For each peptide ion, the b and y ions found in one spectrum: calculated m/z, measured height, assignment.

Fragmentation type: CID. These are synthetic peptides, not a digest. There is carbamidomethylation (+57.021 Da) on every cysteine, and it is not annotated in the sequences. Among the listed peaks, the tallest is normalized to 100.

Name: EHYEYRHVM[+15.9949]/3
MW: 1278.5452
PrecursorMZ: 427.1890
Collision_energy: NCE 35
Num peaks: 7
166.053 22 y1
265.122 11 y2
361.643 78 b5 2+
507.229 100 y7 2+
508.223 11 b7 2+
557.757 33 b8 2+
559.215 11 b4

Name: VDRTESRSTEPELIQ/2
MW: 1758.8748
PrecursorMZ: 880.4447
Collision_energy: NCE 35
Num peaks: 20
371.204 2 b3
472.251 1 b4
581.278 14 b10 2+
599.340 12 y5
601.294 16 b5
629.805 3 b11 2+
688.326 1 b6
694.326 35 b12 2+
728.383 2 y6
750.868 17 b13 2+
773.397 100 y13 2+
807.410 40 b14 2+
830.910 2 y14 2+
844.427 4 b7
1032.507 1 b9
1072.563 1 y9
1159.595 23 y10
1161.549 12 b10
1288.638 1 y11
1389.686 4 y12

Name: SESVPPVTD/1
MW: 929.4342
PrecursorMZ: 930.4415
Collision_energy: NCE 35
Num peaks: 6
431.214 2 y4
528.266 100 y5
627.335 3 y6
696.356 13 b7
714.367 2 y7
797.404 11 b8

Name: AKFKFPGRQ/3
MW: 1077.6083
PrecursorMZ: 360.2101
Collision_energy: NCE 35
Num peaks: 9
147.076 2 y1
200.139 9 b2
347.208 3 b3
366.711 5 y6 2+
440.245 100 y7 2+
457.252 2 y4
466.777 4 b8 2+
475.303 8 b4
504.293 6 y8 2+

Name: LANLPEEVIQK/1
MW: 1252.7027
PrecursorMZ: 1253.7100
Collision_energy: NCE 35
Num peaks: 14
388.255 2 y3
412.255 2 b4
487.324 14 y4
509.308 2 b5
616.366 13 y5
745.409 1 y6
767.393 13 b7
842.462 100 y7
866.462 52 b8
955.546 19 y8
979.546 47 b9
1069.589 20 y9
1107.604 25 b10
1140.626 6 y10

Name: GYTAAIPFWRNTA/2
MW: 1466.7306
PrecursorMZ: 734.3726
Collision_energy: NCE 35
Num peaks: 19
446.227 7 y7 2+
461.247 6 y4
464.214 11 b5
502.769 2 y8 2+
577.298 39 b6
624.330 4 y11 2+
639.325 4 b11 2+
647.326 5 y5
674.351 2 b7
689.849 41 b12 2+
705.862 2 y12 2+
794.394 2 y6
821.419 2 b8
891.447 100 y7
1004.531 9 y8
1007.499 5 b9
1075.568 3 y9
1146.605 1 y10
1163.600 2 b10

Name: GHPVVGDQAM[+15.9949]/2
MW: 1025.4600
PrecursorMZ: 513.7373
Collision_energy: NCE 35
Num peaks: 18
166.053 23 y1
195.088 10 b2
237.090 19 y2
292.140 2 b3
365.149 11 y3
391.209 34 b4
395.696 4 b8 2+
431.214 12 b9 2+
480.176 5 y4
485.227 3 y9 2+
490.277 63 b5
537.197 36 y5
547.299 9 b6
636.266 37 y6
662.326 19 b7
790.384 51 b8
832.387 20 y8
861.421 100 b9

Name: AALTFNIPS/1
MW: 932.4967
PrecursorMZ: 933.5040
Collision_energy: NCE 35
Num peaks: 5
430.230 100 y4
504.282 9 b5
618.325 2 b6
731.409 3 b7
828.461 37 b8

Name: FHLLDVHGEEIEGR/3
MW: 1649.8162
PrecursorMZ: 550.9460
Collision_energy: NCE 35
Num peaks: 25
232.140 5 y2
237.637 4 y4 2+
285.135 31 b2
361.183 2 y3
398.219 11 b3
431.732 7 b7 2+
460.243 3 b8 2+
463.720 6 y8 2+
474.267 3 y4
511.303 2 b4
513.254 63 y9 2+
524.764 3 b9 2+
570.768 5 y10 2+
589.285 3 b10 2+
603.310 4 y5
626.330 37 b5
627.310 25 y11 2+
645.828 2 b11 2+
683.852 100 y12 2+
710.349 5 b12 2+
725.398 5 b6
732.352 3 y6
752.381 2 y13 2+
789.374 22 y7
926.433 3 y8

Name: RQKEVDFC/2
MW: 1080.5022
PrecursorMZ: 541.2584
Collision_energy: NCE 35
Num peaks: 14
179.048 42 y1
285.167 10 b2
321.190 6 b5 2+
326.117 67 y2
378.704 8 b6 2+
413.262 14 b3
441.144 10 y3
452.238 45 b7 2+
463.208 4 y7 2+
641.373 53 b5
756.400 100 b6
797.350 3 y6
903.468 67 b7
925.408 2 y7

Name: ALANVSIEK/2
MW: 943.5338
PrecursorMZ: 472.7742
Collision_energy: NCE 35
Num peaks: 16
147.113 4 y1
185.128 28 b2
256.166 8 b3
276.155 13 y2
345.195 12 y6 2+
370.208 8 b4
380.714 7 y7 2+
389.239 9 y3
437.256 12 y8 2+
476.271 2 y4
556.309 3 b6
575.340 14 y5
669.393 4 b7
689.383 28 y6
760.420 100 y7
798.436 6 b8